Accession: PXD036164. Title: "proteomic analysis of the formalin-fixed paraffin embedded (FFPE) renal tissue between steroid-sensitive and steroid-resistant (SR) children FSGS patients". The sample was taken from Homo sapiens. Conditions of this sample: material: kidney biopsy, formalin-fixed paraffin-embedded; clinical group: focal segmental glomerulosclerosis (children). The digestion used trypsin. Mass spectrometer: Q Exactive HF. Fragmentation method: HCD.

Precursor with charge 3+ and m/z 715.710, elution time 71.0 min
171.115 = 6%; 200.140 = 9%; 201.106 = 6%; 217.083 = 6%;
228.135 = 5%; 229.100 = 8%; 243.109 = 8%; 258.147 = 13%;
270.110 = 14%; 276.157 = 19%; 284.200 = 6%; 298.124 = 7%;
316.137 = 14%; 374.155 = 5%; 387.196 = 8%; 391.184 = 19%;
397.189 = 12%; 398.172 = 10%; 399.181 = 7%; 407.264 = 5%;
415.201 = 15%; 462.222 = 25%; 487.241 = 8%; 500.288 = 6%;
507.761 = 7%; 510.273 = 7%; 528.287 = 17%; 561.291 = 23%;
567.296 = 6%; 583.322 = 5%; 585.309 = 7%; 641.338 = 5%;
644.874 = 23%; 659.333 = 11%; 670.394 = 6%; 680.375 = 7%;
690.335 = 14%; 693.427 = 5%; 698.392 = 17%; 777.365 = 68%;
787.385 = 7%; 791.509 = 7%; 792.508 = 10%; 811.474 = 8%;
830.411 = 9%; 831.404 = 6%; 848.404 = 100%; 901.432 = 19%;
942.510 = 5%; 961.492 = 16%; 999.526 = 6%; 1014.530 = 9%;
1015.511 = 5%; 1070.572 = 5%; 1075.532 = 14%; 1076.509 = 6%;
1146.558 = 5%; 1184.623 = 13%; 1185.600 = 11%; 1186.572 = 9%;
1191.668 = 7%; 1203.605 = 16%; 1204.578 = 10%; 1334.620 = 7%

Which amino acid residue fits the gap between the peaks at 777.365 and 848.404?
The difference is 71.039, which corresponds to alanine (A), residue mass 71.037.

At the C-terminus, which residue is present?
Lysine (K)

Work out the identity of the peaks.
* 276.157 = y2+
* 391.184 = y3+
* 462.222 = y4+
* 561.291 = y5+
* 690.335 = y6+
* 777.365 = y7+
* 848.404 = y8+
* 961.492 = y9+
* 1075.532 = y10+
* 1146.558 = y11+
* 1203.605 = y12+
* 1334.620 = y13+
* 171.115 = b2+
* 284.200 = b3+
* 698.392 = b7+
* 811.474 = b8+
* 942.510 = b9+
* 999.526 = b10+
* 1070.572 = b11+
* 1184.623 = b12+
* 258.147 = y2-H2O+
* 374.155 = y3-NH3+
* 1186.572 = y12-NH3+
* 680.375 = b7-H2O+
* 670.394 = a7+
* 200.140 = int NI-CO
* 201.106 = int PM-CO
* 217.083 = int SE
* 228.135 = int NI
* 229.100 = int PM
* 243.109 = int GAN
* 415.201 = int PMSV
* 528.287 = int PMSVL
* 659.333 = int PMSVLM

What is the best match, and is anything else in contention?
LGIPMSVLMGANIASEVADEK
Estimated confidence: 0.99

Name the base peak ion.
m/z 848.404: y8+, the last 8 residues (ASEVADEK), charge 1+.

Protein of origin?
Glycerol-3-phosphate dehydrogenase [NAD(+)], cytoplasmic (GPD1, P21695), residues 140 to 160.

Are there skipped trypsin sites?
There are none.

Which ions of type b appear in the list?
b2, b3, b7, b8, b9, b10, b11 and b12.